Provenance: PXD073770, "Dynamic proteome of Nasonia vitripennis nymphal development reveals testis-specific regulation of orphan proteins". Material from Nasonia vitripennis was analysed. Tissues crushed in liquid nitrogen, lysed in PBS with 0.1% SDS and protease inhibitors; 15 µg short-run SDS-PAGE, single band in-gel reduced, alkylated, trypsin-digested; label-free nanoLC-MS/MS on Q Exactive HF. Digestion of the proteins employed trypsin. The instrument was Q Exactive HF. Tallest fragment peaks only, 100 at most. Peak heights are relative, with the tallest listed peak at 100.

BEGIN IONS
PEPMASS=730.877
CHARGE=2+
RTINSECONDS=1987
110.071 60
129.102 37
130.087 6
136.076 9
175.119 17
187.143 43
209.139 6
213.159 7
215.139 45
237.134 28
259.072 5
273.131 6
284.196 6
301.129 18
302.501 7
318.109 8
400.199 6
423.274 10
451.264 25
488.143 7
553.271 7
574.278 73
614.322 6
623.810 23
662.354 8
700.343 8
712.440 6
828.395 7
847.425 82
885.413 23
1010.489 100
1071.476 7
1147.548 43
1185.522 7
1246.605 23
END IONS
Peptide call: TIVHYGQEITSGR 0.99
Modifications: none
Cleavages seen: 6 of 12
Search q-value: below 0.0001
From protein: Partial AB-hydrolase lipase domain-containing protein (100122908, A0A7M7T8Z1)
Residues: 403-415
Taxon: Nasonia vitripennis
Measured neutral mass: 1459.739 Da
Explained peaks:
- 110.071: immonium H
- 136.076: immonium Y
- 175.119: y1
- 187.143: a2
- 209.139: internal VH-CO
- 213.159: internal IV
- 215.139: b2
- 237.134: internal VH
- 301.129: internal HY
- 400.199: internal VHY
- 423.274: a4
- 451.264: b4
- 574.278: y10^2+
- 614.322: b5
- 623.810: y11^2+
- 662.354: y6
- 847.425: y8
- 1010.489: y9
- 1147.548: y10
- 1246.605: y11
Likely also present: EM(+15.99)NDAGQFYTNR (2+), giving y4 553.271, y5 700.343, y6 828.395, y10 1185.522